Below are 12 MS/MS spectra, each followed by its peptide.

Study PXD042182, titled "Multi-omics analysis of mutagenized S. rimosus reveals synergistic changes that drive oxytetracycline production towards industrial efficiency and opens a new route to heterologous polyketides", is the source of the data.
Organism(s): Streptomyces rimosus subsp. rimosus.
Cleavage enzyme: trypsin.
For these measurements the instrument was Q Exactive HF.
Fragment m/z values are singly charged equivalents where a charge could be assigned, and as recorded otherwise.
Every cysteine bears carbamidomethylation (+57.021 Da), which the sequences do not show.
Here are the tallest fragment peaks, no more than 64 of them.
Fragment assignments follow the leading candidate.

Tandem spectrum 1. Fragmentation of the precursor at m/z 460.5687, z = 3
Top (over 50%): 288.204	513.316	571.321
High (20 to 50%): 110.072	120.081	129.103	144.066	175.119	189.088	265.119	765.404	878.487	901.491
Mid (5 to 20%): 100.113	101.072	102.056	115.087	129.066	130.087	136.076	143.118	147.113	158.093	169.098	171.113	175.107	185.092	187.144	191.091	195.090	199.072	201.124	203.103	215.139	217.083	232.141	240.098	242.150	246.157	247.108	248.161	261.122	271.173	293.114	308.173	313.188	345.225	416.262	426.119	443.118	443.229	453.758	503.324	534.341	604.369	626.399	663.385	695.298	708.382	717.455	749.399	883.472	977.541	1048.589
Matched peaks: 102.056: immonium E | 110.072: immonium H | 158.093: y1-NH3 | 175.119: y1 | 189.088: a2 | 199.072: b2-H2O | 217.083: b2 | 246.157: y2 | 308.173: internal-LGH | 345.225: y3 | 571.321: y5 | 708.382: y6 | 765.404: y7 | 878.487: y8 | 1048.589: y10
Peptide candidates: {"DTDGILGHPEVAR": 0.99}
Precursor error: +0.1 ppm
Species: Streptomyces rimosus

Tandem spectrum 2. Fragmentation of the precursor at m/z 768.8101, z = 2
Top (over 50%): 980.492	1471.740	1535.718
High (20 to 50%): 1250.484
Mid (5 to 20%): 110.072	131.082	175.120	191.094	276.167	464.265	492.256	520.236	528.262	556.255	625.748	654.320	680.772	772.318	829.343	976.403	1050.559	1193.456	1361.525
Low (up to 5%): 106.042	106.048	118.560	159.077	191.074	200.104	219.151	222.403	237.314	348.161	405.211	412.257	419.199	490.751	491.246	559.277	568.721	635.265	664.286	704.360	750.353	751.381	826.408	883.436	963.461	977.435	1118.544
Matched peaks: 110.072: immonium H | 131.082: a2 | 159.077: b2 | 175.120: y1 | 276.167: y2 | 405.211: y3 | 520.236: y4 | 568.721: y9++ | 625.748: y11++ | 635.265: y5 | 680.772: y12-H2O++ | 772.318: y6 | 829.343: y7 | 976.403: y8 | 1193.456: y10 | 1250.484: y11 | 1361.525: y12-NH3
Peptide candidates: {"SAQGGCFGHDDETR": 0.99}
Precursor error: -0.2 ppm
Species: Streptomyces rimosus

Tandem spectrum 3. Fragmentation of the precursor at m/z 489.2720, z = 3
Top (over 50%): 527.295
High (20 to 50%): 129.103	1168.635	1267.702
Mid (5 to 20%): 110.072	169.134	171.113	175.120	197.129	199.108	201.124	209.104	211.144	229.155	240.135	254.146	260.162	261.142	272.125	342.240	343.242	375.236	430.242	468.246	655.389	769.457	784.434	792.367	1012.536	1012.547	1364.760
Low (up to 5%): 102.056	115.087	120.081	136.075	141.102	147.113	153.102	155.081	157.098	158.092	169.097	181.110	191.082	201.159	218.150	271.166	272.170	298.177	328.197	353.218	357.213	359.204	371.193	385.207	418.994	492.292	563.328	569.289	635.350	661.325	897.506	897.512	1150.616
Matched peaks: 102.056: immonium E | 129.103: internal-VG-CO | 141.102: internal-PA-CO | 157.098: internal-VG | 158.092: y1-NH3 | 169.097: internal-PA | 169.134: internal-PV-CO | 171.113: a2 | 175.120: y1 | 197.129: internal-PV | 199.108: b2 | 272.125: internal-GVD | 272.170: y2 | 298.177: b3 | 328.197: y6++ | 353.218: internal-PVGV | 359.204: y3 | 371.193: internal-VGVD | 385.207: internal-GVDI | 430.242: y4 | 468.246: internal-PVGVD | 527.295: y5 | 569.289: b6 | 655.389: y6 | 784.434: y7 | 897.512: y8 | 1012.547: y9 | 1150.616: y11-H2O | 1168.635: y11 | 1267.702: y12 | 1364.760: y13
Peptide candidates: {"TPVGVDIEKPASPR": 0.99}
Precursor error: +0.4 ppm
Species: Streptomyces rimosus

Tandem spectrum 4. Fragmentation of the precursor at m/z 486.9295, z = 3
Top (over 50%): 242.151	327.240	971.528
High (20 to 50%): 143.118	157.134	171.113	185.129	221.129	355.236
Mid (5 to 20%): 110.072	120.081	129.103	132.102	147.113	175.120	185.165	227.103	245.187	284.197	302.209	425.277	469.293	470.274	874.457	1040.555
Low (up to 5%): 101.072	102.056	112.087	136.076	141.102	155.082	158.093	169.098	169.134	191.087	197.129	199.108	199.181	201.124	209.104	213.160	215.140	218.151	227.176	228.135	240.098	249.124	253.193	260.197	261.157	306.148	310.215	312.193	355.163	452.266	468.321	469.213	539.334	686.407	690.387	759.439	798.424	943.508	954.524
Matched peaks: 101.072: immonium Q | 102.056: immonium E | 110.072: immonium H | 120.081: immonium F | 129.103: y1-H2O | 147.113: y1 | 201.124: y2-NH3 | 218.151: y2 | 221.129: a2 | 249.124: b2 | 306.148: b3 | 539.334: y5 | 686.407: y6 | 943.508: y8 | 1040.555: y9
Peptide candidates: {"TFGIPEQFLAHAK": 0.90}
Precursor error: -0.0 ppm
Species: Streptomyces rimosus

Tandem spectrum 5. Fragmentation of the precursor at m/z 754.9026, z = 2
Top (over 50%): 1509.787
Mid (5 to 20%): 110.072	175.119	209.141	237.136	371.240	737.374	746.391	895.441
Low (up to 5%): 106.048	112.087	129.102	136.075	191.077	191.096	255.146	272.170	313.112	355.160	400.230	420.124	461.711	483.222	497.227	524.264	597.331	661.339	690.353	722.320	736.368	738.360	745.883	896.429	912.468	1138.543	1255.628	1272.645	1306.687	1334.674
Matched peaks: 110.072: immonium H | 112.087: immonium R-NH3 | 136.075: immonium Y | 175.119: y1 | 209.141: a2 | 237.136: b2 | 371.240: y3 | 597.331: y5 | 738.360: b6-H2O | 745.883: precursor-H2O++ | 746.391: precursor-NH3++ | 895.441: b7-NH3 | 912.468: b7 | 1138.543: b9 | 1255.628: y10-NH3 | 1272.645: y10 | 1306.687: a11 | 1334.674: b11
Peptide candidates: {"HVYENLRPEPVR": 0.90}
Precursor error: +0.7 ppm
Species: Streptomyces rimosus

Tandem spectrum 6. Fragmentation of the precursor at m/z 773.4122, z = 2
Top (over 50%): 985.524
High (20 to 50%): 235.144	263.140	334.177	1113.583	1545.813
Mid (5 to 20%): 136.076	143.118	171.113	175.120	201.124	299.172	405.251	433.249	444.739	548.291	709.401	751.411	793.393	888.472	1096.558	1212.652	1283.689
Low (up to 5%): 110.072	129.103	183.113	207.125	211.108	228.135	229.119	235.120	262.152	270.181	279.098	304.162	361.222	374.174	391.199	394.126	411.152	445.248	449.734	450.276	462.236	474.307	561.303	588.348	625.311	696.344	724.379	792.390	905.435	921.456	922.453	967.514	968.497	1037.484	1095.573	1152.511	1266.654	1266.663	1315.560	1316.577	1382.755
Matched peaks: 110.072: immonium H | 136.076: immonium Y | 143.118: internal-VA-CO | 171.113: internal-VA | 175.120: y1 | 207.125: internal-PH-CO | 228.135: internal-VQ | 235.120: internal-PH | 235.144: a2 | 262.152: y2 | 263.140: b2 | 270.181: internal-VAV | 299.172: internal-AVQ | 334.177: b3 | 361.222: y3 | 391.199: internal-YNL | 405.251: a4 | 433.249: b4 | 444.739: y7++ | 474.307: y4 | 548.291: y9-H2O++ | 561.303: b5 | 588.348: y5 | 625.311: internal-PHYNL | 724.379: internal-PHYNLV | 751.411: y6 | 888.472: y7 | 967.514: y8-H2O | 968.497: y8-NH3 | 985.524: y8 | 1095.573: y9-H2O | 1096.558: y9-NH3 | 1113.583: y9 | 1212.652: y10 | 1266.663: b11-H2O | 1283.689: y11 | 1382.755: y12 | 1545.813: precursor
Peptide candidates: {"YVAVQPHYNLVSR": 0.99}
Precursor error: -0.1 ppm
Species: Streptomyces rimosus

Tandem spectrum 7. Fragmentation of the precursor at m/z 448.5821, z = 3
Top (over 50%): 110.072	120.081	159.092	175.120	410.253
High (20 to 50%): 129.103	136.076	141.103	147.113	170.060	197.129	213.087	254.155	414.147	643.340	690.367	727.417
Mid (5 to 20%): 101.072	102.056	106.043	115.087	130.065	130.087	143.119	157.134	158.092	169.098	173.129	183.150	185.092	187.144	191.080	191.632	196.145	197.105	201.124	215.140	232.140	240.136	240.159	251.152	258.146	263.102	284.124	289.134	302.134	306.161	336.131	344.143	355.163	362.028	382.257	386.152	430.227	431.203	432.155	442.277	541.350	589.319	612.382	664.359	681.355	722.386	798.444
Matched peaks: 102.056: immonium E | 120.081: immonium F | 129.103: y1-H2O | 130.087: y1-NH3 | 147.113: y1 | 197.105: b2-NH3 | 254.155: b5++ | 258.146: y2-H2O | 284.124: internal-TEA-H2O | 302.134: internal-TEA | 382.257: a4 | 410.253: b4 | 589.319: y5 | 690.367: y6
Peptide candidates: {"GRPVPFTEALEK": 0.90}
Precursor error: -0.0 ppm
Species: Streptomyces rimosus

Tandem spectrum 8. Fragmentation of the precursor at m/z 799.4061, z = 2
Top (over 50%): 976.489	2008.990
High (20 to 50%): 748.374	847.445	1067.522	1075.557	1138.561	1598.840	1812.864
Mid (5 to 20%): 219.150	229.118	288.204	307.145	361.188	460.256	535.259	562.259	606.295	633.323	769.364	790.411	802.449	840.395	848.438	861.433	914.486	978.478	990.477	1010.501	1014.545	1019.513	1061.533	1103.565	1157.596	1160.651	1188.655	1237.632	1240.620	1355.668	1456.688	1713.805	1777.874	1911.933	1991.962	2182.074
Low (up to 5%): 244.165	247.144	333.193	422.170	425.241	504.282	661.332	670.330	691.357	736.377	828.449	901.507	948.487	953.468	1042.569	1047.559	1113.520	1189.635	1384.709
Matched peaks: 307.145: y2 | 333.193: a4 | 361.188: b4 | 422.170: y3 | 460.256: b5 | 535.259: y4 | 606.295: y5 | 769.364: y6 | 790.411: precursor-H2O++ | 840.395: y7 | 1010.501: y9 | 1067.522: y10 | 1138.561: y11 | 1237.632: y12 | 1384.709: y13
Peptide candidates: {"GGVFVAGGLAYALDCK": 0.99}
Precursor error: +0.4 ppm
Species: Streptomyces rimosus

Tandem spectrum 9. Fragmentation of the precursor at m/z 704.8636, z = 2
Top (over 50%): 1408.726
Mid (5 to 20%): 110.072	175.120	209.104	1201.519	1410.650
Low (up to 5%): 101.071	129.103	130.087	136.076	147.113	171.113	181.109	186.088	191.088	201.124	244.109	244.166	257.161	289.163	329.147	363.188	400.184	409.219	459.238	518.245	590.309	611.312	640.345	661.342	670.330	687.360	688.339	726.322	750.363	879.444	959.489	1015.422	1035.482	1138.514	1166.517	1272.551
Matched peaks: 101.071: immonium Q | 110.072: immonium H | 129.103: y1-H2O | 130.087: y1-NH3 | 147.113: y1 | 329.147: b3 | 400.184: b4 | 640.345: y5 | 879.444: y7-NH3 | 1408.726: precursor
Peptide candidates: {"VDNAIQQHDQLK": 0.90}
Precursor error: +1.4 ppm
Species: Streptomyces rimosus

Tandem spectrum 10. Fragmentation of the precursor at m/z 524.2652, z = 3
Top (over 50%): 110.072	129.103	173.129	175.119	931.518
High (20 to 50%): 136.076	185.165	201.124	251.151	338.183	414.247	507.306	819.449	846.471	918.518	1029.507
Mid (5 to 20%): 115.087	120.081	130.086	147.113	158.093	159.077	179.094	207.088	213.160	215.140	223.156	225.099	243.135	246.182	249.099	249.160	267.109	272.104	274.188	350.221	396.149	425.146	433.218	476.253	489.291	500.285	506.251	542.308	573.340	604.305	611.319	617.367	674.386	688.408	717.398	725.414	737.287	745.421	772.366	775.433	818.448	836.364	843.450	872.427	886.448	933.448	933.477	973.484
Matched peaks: 158.093: y1-NH3 | 175.119: y1 | 215.140: a2 | 243.135: b2 | 414.247: y4 | 542.308: y5 | 886.448: y8
Peptide candidates: {"IEAAAGTANTEQPAAR": 0.90}
Precursor error: -0.6 ppm
Species: Streptomyces rimosus

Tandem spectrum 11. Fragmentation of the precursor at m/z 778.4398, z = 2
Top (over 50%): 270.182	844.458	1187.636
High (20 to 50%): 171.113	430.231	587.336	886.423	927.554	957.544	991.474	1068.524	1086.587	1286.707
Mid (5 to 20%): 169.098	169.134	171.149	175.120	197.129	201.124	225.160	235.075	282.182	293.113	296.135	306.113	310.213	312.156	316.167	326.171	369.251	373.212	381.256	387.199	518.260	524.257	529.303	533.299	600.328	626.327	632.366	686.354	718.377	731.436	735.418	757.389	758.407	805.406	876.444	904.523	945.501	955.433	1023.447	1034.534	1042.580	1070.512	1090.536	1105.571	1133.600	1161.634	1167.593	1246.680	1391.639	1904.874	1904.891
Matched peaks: 171.113: b2 | 201.124: internal-VT | 270.182: b3 | 316.167: internal-PFA | 369.251: b4 | 373.212: y3 | 430.231: y4 | 529.303: y5 | 844.458: y8 | 957.544: y9 | 1086.587: y10 | 1187.636: y11 | 1286.707: y12
Peptide candidates: {"GLVVTELPFAVGPEK": 0.99}
Precursor error: -0.4 ppm
Species: Streptomyces rimosus

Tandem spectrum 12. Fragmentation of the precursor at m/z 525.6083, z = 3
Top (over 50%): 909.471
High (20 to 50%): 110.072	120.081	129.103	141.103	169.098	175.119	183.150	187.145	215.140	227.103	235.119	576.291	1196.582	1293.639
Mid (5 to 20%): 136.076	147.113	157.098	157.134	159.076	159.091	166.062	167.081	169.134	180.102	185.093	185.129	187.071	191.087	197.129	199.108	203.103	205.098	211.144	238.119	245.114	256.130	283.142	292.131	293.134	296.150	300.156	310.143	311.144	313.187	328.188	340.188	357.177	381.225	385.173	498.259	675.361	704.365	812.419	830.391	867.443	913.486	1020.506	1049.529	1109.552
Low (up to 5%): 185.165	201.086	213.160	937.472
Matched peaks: 110.072: immonium H | 141.103: a2 | 157.098: internal-PS-CO | 159.076: internal-SA | 159.091: immonium W | 167.081: internal-PS-H2O | 169.098: b2 | 175.119: y1 | 183.150: internal-PL-CO | 185.093: internal-PS | 199.108: internal-EP-CO | 201.086: internal-AE | 211.144: internal-PL | 227.103: internal-EP | 235.119: internal-PH | 238.119: internal-PSA-H2O | 256.130: internal-PSA | 385.173: internal-PSAE | 576.291: y4 | 675.361: y5 | 812.419: y6 | 909.471: y7 | 1020.506: y8-H2O | 1109.552: y9 | 1196.582: y10 | 1293.639: y11
Peptide candidates: {"APLPSAEPHVSWQR": 0.99}
Precursor error: +1.9 ppm
Species: Streptomyces rimosus